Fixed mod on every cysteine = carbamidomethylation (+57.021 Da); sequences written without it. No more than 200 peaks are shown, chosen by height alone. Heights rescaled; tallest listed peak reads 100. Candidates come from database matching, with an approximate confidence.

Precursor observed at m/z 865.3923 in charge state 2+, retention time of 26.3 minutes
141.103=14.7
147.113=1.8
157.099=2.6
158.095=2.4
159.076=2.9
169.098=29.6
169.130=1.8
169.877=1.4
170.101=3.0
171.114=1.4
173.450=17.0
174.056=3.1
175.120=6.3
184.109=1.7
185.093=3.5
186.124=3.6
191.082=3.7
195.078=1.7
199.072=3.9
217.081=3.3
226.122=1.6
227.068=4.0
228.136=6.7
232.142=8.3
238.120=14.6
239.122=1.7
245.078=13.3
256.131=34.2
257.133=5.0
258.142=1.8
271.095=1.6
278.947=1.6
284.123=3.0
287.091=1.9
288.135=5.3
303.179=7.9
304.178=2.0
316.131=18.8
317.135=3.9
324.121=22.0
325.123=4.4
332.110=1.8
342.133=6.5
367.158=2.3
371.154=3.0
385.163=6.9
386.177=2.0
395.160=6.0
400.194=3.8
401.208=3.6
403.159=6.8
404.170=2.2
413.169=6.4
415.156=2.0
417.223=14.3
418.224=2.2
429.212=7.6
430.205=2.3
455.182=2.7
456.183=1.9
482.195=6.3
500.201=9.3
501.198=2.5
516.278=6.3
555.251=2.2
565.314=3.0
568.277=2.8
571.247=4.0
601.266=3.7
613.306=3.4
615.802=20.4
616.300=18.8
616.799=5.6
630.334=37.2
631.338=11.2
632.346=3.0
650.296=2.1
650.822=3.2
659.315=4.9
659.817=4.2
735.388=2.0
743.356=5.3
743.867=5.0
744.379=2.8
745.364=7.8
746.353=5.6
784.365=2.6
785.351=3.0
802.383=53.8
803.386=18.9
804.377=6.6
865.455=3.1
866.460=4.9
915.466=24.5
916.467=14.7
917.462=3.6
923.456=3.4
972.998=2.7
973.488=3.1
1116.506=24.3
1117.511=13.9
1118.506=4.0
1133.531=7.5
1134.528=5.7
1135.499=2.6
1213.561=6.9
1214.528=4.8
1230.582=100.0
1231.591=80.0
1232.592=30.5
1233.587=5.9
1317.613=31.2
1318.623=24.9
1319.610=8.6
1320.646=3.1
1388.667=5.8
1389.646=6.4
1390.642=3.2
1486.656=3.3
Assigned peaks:
- 141.103: internal PA-CO
- 157.099: internal SP-CO
- 158.095: y1-NH3
- 159.076: internal AS
- 169.098: internal PA
- 170.101: internal PA M+1
- 171.114: internal LG
- 175.120: y1
- 185.093: internal SP
- 217.081: a2
- 227.068: b2-H2O
- 232.142: y2
- 238.120: internal PAS-H2O
- 239.122: internal PAS-H2O M+1
- 245.078: b2
- 256.131: internal PAS
- 257.133: internal PAS M+1
- 284.123: internal DPA
- 288.135: internal PW[+31.9898]-CO
- 303.179: y3
- 316.131: internal PW[+31.9898]
- 317.135: internal PW[+31.9898] M+1
- 324.121: b3-H2O
- 325.123: b3-H2O M+1
- 342.133: b3
- 395.160: b4-H2O
- 400.194: y4-NH3
- 413.169: b4
- 417.223: y4
- 418.224: y4 M+1
- 429.212: internal PW[+31.9898]L
- 482.195: b5-H2O
- 500.201: b5
- 601.266: internal PW[+31.9898]LGD
- 613.306: y6-NH3
- 615.802: y11++
- 616.300: y11++ M+1
- 616.799: y11++ M+2
- 630.334: y6
- 631.338: y6 M+1
- 632.346: y6 M+2
- 659.315: y12++
- 659.817: y12++ M+1
- 743.356: y14++
- 745.364: y7
- 785.351: y8-NH3
- 802.383: y8
- 803.386: y8 M+1
- 915.466: y9
- 916.467: y9 M+1
- 1116.506: y10-NH3
- 1117.511: y10-NH3 M+1
- 1118.506: y10-NH3 M+2
- 1133.531: y10
- 1134.528: y10 M+1
- 1213.561: y11-NH3
- 1230.582: y11
- 1231.591: y11 M+1
- 1232.592: y11 M+2
- 1233.587: y11 M+3
- 1317.613: y12
- 1318.623: y12 M+1
- 1388.667: y13
Best candidate: EDPASPW[+31.9898]LGDNVNAGR - 90%
Theoretical neutral mass: 1728.7703 Da
Share of listed intensity explained: 81%
Backbone bonds with an ion: 13 of 15
From protein: Major outer membrane protein (HMPREF0397_1003, D5RCR8)
Observed mass: 1728.770 Da
Order not shown by the fragments: E1-D2, N11-V12

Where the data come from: The sample under study is from Fusobacterium nucleatum subsp. nucleatum ATCC 23726. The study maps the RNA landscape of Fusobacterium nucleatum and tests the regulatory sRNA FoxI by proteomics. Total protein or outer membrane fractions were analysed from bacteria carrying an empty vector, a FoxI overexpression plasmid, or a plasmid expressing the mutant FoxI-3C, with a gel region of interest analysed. Conditions of this sample: strain: ATCC 23726. Digestion was done with trypsin. MS2 spectra: HCD, acquired on Orbitrap Fusion.